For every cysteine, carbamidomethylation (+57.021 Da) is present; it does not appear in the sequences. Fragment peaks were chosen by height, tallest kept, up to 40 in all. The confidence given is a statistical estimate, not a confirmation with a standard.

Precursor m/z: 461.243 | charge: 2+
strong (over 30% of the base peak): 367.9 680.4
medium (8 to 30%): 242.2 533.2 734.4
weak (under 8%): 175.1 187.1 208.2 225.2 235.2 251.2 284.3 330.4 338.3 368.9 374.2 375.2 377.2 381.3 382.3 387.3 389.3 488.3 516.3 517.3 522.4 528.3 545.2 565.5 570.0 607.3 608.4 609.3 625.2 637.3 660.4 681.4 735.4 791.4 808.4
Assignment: IQFVGSDR (confidence 0.99)
PTMs: none
Molecular formula: C40H64N12O13
Monoisotopic mass: 920.4716 Da
Explained intensity: 42%
Cleavages seen: 4 of 7
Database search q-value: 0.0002
From protein: FecR protein domain-containing protein (Bd1118, Q6MNW2)
Location: 87-94
Taxon: Bdellovibrio bacteriovorus
Observed mass: 920.471 Da
Order not shown by the fragments: I1-Q2, G5-D7
Assignments:
y6 680.4
b2 242.2
y5 533.2
y6 isotope 681.4
b2-NH3 225.2
b4 488.3
y1 175.1
y5-NH3 516.3
y7-NH3 791.4

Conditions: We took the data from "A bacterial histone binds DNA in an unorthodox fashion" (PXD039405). Conditions of this sample: organism: Bdellovibrio bacteriovorus; material: cells; extract: sucrose gradient top fraction (soluble cytosolic proteins); method: LTQ Orbitrap Velos, CID, 120 min stepped gradient. The enzyme used for digestion was trypsin. Fragmentation by CID. Fragments were measured at unit resolution, so match them within 0.5 m/z.